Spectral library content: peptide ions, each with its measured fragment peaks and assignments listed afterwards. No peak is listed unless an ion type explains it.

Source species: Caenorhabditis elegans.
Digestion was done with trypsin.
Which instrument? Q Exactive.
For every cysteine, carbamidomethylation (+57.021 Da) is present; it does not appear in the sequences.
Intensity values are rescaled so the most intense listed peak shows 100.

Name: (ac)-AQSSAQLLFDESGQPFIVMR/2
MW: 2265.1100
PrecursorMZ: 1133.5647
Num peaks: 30
175.12 12 y1
200.10 2 int. AQ
242.11 18 b2
306.16 24 y2
311.14 10 b3-H2O
329.14 16 b3
398.17 32 b4-H2O
405.23 50 y3
416.18 13 b4
469.20 61 b5-H2O
487.21 28 b5
518.31 10 y4
597.26 2 b6-H2O
615.27 22 b6
710.35 6 b7-H2O
728.36 100 b7
745.41 2 y6-NH3
762.43 95 y6
841.44 19 b8
890.49 10 y7
947.51 27 y8
988.51 3 b9
1034.55 25 y9
1145.58 2 y10-H2O
1163.58 20 y10
1278.61 33 y11
1425.68 56 y12
1538.77 43 y13
1651.85 14 y14
1762.87 5 y15-NH3
Probability correct: 0.99

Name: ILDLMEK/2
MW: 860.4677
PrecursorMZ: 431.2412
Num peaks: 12
86.10 100 imm(L/I)
104.05 9 imm(M)
129.10 11 y1-H2O
199.18 22 a2
227.18 5 b2
258.14 3 y2-H2O
342.20 3 b3
360.16 2 int. DLM
407.20 3 y3
520.28 3 y4
635.31 11 y5
748.39 7 y6
Probability correct: 0.99

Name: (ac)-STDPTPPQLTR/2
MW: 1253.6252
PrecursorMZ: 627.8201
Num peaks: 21
130.05 16 b1
171.11 19 int. PT-CO
199.11 22 int. PT
213.09 21 b2-H2O
217.08 20 int. TD
307.68 9 y5++
328.11 15 b3-H2O
346.12 5 b3
356.21 100 y6++
397.73 6 y7-H2O++
443.17 5 b4
446.26 5 y8-H2O++
455.26 13 y8++
517.31 2 y4
614.36 20 y5
694.39 1 y6-NH3
711.41 75 y6
812.46 13 y7
891.50 9 y8-H2O
909.51 59 y8
1024.54 2 y9
Probability correct: 0.99